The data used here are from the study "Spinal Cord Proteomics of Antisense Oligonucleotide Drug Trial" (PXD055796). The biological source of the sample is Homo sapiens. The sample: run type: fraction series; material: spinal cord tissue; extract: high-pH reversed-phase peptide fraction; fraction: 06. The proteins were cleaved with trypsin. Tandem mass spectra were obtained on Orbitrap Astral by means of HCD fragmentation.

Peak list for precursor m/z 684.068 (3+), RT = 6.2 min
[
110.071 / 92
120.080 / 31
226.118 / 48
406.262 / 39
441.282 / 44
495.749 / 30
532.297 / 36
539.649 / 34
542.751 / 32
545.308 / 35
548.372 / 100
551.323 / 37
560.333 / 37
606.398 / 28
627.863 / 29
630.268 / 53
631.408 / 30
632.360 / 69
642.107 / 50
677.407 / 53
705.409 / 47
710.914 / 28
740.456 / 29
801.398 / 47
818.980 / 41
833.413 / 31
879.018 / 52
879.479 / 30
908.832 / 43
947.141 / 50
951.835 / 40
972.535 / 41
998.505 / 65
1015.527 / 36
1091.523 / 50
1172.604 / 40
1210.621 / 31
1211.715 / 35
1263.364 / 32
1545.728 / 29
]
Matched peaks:
- immonium H, 110.07
- b1+, 406.26
- y2+, 548.37
- y3-CH4SO+, 631.41
- b4+, 705.41
Sequences that fit:
- [+304.2071]-TIEGITVTVHM[+15.9949]PK[+304.2071]	fairly high, 90%
Formula: C79[13C]14H158N18[15N]4O26S
Cleavages seen: 3 of 12
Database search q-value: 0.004
Neutral mass: 2049.182 Da
Order not shown by the fragments: I2-G4, I5-M11, P12-K13